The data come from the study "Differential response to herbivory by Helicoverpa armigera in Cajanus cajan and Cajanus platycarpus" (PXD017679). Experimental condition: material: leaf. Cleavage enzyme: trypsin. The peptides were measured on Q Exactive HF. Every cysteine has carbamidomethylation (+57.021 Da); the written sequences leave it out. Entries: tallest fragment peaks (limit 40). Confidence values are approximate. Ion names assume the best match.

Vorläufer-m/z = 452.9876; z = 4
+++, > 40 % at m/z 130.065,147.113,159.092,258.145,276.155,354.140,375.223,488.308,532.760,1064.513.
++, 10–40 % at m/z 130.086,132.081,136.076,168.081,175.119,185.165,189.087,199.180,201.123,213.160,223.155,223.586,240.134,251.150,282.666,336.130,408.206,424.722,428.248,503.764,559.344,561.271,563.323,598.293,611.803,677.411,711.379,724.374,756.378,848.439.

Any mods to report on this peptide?
No.

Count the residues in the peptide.
It has 15 residues.

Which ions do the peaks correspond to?
147.113  y1 +K
276.155  y2 +E
375.223  y3 +V
488.308  y4 +L
559.344  y5 +A
354.140  b3 +SEH
724.374  b6 +LTR
1064.513  b9 +PEN
532.760  b9++
130.086  y1-NH3
258.145  y2-H2O
336.130  b3-H2O
189.087  a2
185.165  internal LV-CO
213.160  internal LV
223.155  internal HL-CO
251.150  internal HL
159.092  imm W

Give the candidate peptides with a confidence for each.
1) SEHLTRPENWALVEK (confidence 99%)

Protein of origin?
Adenosine kinase (KK1_013312, A0A151TIV7), residues 141 to 155.